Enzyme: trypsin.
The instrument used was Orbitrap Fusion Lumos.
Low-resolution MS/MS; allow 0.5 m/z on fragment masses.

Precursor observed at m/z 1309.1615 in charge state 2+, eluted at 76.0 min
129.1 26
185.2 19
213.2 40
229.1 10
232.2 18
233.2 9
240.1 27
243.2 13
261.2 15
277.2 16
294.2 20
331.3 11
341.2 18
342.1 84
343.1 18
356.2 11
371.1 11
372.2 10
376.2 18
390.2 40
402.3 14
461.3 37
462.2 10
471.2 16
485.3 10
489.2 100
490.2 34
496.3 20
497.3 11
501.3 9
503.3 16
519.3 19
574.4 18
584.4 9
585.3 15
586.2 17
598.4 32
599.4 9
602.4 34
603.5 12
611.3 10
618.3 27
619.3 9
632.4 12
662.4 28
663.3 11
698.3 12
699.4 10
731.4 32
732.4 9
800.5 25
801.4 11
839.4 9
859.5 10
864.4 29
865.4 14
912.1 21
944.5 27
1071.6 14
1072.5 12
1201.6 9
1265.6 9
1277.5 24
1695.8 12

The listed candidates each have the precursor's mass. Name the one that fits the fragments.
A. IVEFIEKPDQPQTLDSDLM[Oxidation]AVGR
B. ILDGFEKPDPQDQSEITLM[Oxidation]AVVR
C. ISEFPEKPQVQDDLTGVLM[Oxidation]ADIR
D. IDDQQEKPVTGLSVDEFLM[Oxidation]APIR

Candidate A. Number of matched b and y ions: 12 for A, 3 for B, 5 for C and 4 for D.

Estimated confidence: 0.99
Peak annotations:
232.2  y(2)
331.3  y(3)
402.3  y(4)
662.4  y(6)
864.4  y(8)
213.2  b(2)
342.1  b(3)
489.2  b(4)
602.4  b(5)
731.4  b(6)
859.5  b(7)
1071.6  b(9)
471.2  b(4)-H2O
584.4  b(5)-H2O
585.3  b(5)-NH3
185.2  a(2)
461.3  a(4)
574.4  a(5)
490.2  b(4)+i
603.5  b(5)+i
663.3  y(6)+i
732.4  b(6)+i
865.4  y(8)+i